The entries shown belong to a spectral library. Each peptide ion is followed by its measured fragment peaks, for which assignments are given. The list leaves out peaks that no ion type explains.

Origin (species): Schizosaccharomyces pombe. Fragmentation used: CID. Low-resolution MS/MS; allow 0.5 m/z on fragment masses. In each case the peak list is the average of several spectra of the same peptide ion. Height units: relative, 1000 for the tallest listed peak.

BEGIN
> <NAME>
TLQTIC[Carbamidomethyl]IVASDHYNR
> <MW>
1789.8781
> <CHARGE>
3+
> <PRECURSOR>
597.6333
187.20; 64 [a2],
215.10; 52 [b2],
481.40; 30 [y8^2+],
520.40; 276 [y13-H2O^3+],
526.60; 171 [y13^3+],
617.80; 129 [y10^2+],
674.60; 98 [y11^2+],
724.80; 292 [y12^2+],
780.10; 325 [y13-H2O^2+],
780.70; 160 [y13-NH3^2+],
789.10; 1000 [y13^2+]
END
How sure: almost certain, 99%

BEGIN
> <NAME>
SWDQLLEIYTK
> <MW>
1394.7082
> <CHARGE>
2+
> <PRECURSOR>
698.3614
248.20; 121 [y2],
274.10; 267 [b2],
389.10; 168 [b3],
393.20; 49 [y3-H2O],
411.20; 608 [y3],
412.30; 42 [y3 13C],
517.10; 77 [b4],
524.30; 494 [y4],
612.20; 224 [b5-H2O],
630.40; 338 [b5],
631.30; 70 [b5 13C],
635.30; 76 [y5-H2O],
653.30; 805 [y5],
654.30; 170 [y5 13C],
689.40; 507 [precursor-H2O^2+],
725.30; 211 [b6-H2O],
743.40; 213 [b6],
766.40; 868 [y6],
767.50; 142 [y6 13C],
854.40; 273 [b7-H2O],
855.30; 106 [b7-H2O 13C],
872.40; 187 [b7],
873.50; 95 [b7 13C],
879.50; 369 [y7],
880.50; 82 [y7 13C],
967.40; 252 [b8-H2O],
968.30; 92 [b8-H2O 13C],
985.40; 360 [b8],
986.50; 104 [b8 13C],
1007.50; 200 [y8],
1122.40; 1000 [y9],
1123.50; 233 [y9 13C],
1148.40; 172 [b9],
1149.40; 59 [b9 13C],
1249.50; 123 [b10],
1250.50; 96 [b10 13C]
END
How sure: almost certain, 99%

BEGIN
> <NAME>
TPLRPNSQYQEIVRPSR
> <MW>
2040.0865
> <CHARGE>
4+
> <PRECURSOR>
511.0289
492.80; 99 [y8^2+],
574.60; 235 [y9^2+],
577.60; 132 [y14^3+],
615.40; 1000 [y15^3+],
638.40; 32 [y10^2+],
647.70; 516 [y16^3+],
682.10; 29 [y11^2+]
END
How sure: almost certain, 99%